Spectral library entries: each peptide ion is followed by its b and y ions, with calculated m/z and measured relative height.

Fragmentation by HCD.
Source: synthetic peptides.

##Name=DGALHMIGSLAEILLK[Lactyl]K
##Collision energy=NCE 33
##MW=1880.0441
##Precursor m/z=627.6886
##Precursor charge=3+
     peak_mz    Abundance          ion
======================================
     147.113         0.28          y_1
     347.229         0.91          y_2
     460.313         1.00          y_3
     494.236         0.23          b_5
     573.397         1.00          y_4
     625.276         0.31          b_6
     686.481         0.65          y_5
     738.360         0.40          b_7
     795.382         0.24          b_8
     815.524         0.38          y_6
     882.414         0.63          b_9
     886.561         0.40          y_7
     995.498         0.24         b_10
    1066.535         0.23         b_11
    1195.578         0.34         b_12
$$$$

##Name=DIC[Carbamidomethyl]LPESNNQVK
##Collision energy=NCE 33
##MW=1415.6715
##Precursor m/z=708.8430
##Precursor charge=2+
     peak_mz    Abundance          ion
======================================
     147.113         0.42          y_1
     229.118         0.22          b_2
     246.181         0.20          y_2
     374.240         0.36          y_3
     689.358         0.59          y_6
     818.400         1.00          y_7
$$$$

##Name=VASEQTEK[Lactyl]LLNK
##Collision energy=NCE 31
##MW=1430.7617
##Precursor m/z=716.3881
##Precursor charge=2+
     peak_mz    Abundance          ion
======================================
     147.113         0.51          y_1
     171.113         1.00          b_2
     258.145         0.52          b_3
     261.156         0.92          y_2
     374.240         0.73          y_3
     387.187         0.08          b_4
     408.745         0.01        y_6++
     473.230         0.03        b_8++
     487.324         0.50          y_4
     515.246         0.07          b_5
     523.298         0.05        y_8++
     586.314         0.01       b_10++
     587.819         0.04        y_9++
     616.294         0.08          b_6
     631.335         0.04       y_10++
     666.854         0.06       y_11++
     687.440         0.49          y_5
     745.336         0.02          b_7
     816.483         0.30          y_6
     917.530         0.81          y_7
     945.452         0.10          b_8
    1045.589         0.54          y_8
    1058.536         0.06          b_9
    1174.631         0.19          y_9
    1261.663         0.60         y_10
    1332.701         0.21         y_11
$$$$

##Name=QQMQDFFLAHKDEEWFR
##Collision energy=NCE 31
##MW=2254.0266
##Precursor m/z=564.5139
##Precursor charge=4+
     peak_mz    Abundance          ion
======================================
     175.119         0.49          y_1
     257.124         0.14          b_2
     322.187         0.39          y_2
     382.849         0.05       y_8+++
     383.680         0.02        y_5++
     388.165         0.12          b_3
     406.528         0.12       y_9+++
     444.223         0.19      y_10+++
     493.246         0.14      y_11+++
     505.241         0.15        y_7++
     508.267         0.28          y_3
     516.224         0.06          b_4
     540.249         0.01      b_13+++
     542.268         0.15      y_12+++
     573.770         1.00        y_8++
     580.611         0.03      y_13+++
     609.289         0.52        y_9++
     623.787         0.01       b_10++
     631.250         0.13          b_5
     637.309         0.20          y_4
     665.831         0.78       y_10++
     666.977         0.01      y_15+++
     739.365         0.64       y_11++
     766.352         0.15          y_5
     778.319         0.11          b_6
     812.899         0.09       y_12++
     870.412         0.33       y_13++
     881.379         0.38          y_6
     925.387         0.03          b_7
     934.442         0.02       y_14++
     967.431         0.01       b_15++
    1009.474         0.42          y_7
    1146.533         0.07          y_8
    1217.570         0.05          y_9
    1330.654         0.01         y_10
    1477.722         0.01         y_11
$$$$

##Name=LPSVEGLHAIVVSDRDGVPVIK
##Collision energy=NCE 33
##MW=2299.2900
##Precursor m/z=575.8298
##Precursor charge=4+
     peak_mz    Abundance          ion
======================================
     147.113         0.66          y_1
     211.144         0.18          b_2
     260.197         0.45          y_2
     298.176         0.09          b_3
     417.229         0.10        b_8++
     442.272         0.11        y_8++
     452.748         0.15        b_9++
     456.318         0.27          y_4
     509.290         0.04       b_10++
     535.642         0.38      y_15+++
     543.301         0.06       y_10++
     583.309         0.11          b_6
     592.344         0.10      y_17+++
     592.835         0.12       y_11++
     612.408         0.04          y_6
     635.358         0.24      y_18+++
     642.370         0.38       y_12++
     668.381         0.30      y_19+++
     697.392         1.00      y_20+++
     698.912         0.48       y_13++
     729.743         0.41      y_21+++
     734.430         0.55       y_14++
     802.960         0.53       y_15++
     888.012         0.27       y_17++
     904.489         0.06          b_9
     922.997         0.15       b_18++
     952.534         0.34       y_18++
    1002.068         0.06       y_19++
    1021.057         0.08       b_20++
    1045.584         0.12       y_20++
    1085.595         0.11         y_10
    1184.663         0.07         y_11
    1283.732         0.10         y_12
    1396.816         0.05         y_13
    1467.853         0.05         y_14
$$$$

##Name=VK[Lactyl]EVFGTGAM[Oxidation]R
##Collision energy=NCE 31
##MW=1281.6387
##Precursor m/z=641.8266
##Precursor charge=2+
     peak_mz    Abundance          ion
======================================
     175.119         0.22          y_1
     276.134         0.01        y_5++
     300.192         1.00          b_2
     322.154         0.04          y_2
     338.189         0.06        b_5++
     378.179         0.02        y_7++
     417.224         0.01        b_7++
     429.234         0.88          b_3
     450.213         0.08          y_4
     492.234         0.01        y_9++
     528.303         0.17          b_4
     551.261         0.04          y_5
     592.292         0.05       y_10++
     608.282         0.39          y_6
     675.371         0.01          b_5
     755.350         0.53          y_7
     833.440         0.01          b_7
     854.419         0.42          y_8
     890.462         0.02          b_8
     983.461         0.69          y_9
    1183.578         0.03         y_10
$$$$

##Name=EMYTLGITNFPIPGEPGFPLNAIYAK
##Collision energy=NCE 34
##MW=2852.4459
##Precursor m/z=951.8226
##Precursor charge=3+
     peak_mz    Abundance          ion
======================================
     147.113         0.11          y_1
     218.150         0.13          y_2
     261.090         0.15          b_2
     340.192         0.02        y_6++
     381.213         0.25          y_3
     424.154         0.05          b_3
     445.261         0.10        y_8++
     494.297         0.09          y_4
     518.795         0.05        y_9++
     525.201         0.05          b_4
     565.334         0.09          y_5
     595.832         0.14       y_11++
     638.285         0.05          b_5
     679.377         0.17          y_6
     695.307         0.10          b_6
     737.390         0.09       y_14++
     792.461         0.07          y_7
     808.391         0.09          b_7
     889.514         1.00          y_8
     909.439         0.06          b_8
    1023.482         0.03          b_9
    1036.583         0.10          y_9
    1093.604         0.20         y_10
    1170.550         0.11         b_10
    1190.657         0.89         y_11
    1319.699         0.02         y_12
    1376.721         0.07         y_13
    1473.774         0.35         y_14
    1586.858         0.01         y_15
    1683.911         0.03         y_16
$$$$

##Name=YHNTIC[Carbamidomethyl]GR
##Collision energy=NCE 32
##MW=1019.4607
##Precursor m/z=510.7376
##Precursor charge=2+
     peak_mz    Abundance          ion
======================================
     175.119         0.12          y_1
     232.140         0.05          y_2
     253.131         0.02        y_4++
     301.130         0.75          b_2
     392.171         0.06          y_3
     415.172         0.07          b_3
     429.206         0.57        y_7++
     505.255         0.11          y_4
     516.220         0.02          b_4
     606.303         0.28          y_5
     629.304         0.01          b_5
     720.346         1.00          y_6
     789.335         0.01          b_6
     857.405         0.04          y_7
$$$$

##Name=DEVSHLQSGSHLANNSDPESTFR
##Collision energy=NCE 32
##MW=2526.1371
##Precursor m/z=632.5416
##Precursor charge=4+
     peak_mz    Abundance          ion
======================================
     175.119         0.14          y_1
     212.121         0.01        y_3++
     245.077         0.40          b_2
     255.637         0.01        y_4++
     322.187         0.04          y_2
     344.145         0.06          b_3
     368.685         0.89        y_6++
     393.179         0.01      b_11+++
     405.193         0.06        b_7++
     423.235         0.03          y_3
     426.198         0.05        y_7++
     430.874         0.01      b_12+++
     448.709         0.01        b_8++
     454.553         0.01      b_13+++
     510.267         0.44          y_4
     530.582         0.02      b_15+++
     544.585         0.01      y_15+++
     559.592         0.01      b_16+++
     568.236         0.09          b_5
     589.265         0.18       b_11++
     639.310         0.30          y_5
     645.807         0.09       b_12++
     673.300         0.05      b_19+++
     681.320         0.24          b_6
     681.326         0.24       b_13++
     736.362         1.00          y_6
     738.347         0.36       b_14++
     761.696         0.01      y_21+++
     787.863         0.01       y_14++
     795.369         0.18       b_15++
     809.379         0.06          b_7
     816.374         0.01       y_15++
     838.885         0.06       b_16++
     851.389         0.11          y_7
     896.398         0.25       b_17++
     896.411         0.25          b_8
     938.421         0.01          y_8
     953.432         0.01          b_9
     980.461         0.02       y_18++
    1040.464         0.03         b_10
    1052.464         0.01          y_9
    1166.507         0.01         y_10
    1177.523         0.02         b_11
    1290.607         0.02         b_12
    1350.628         0.01         y_12
    1361.644         0.05         b_13
    1475.687         0.01         b_14
    1487.687         0.01         y_13
$$$$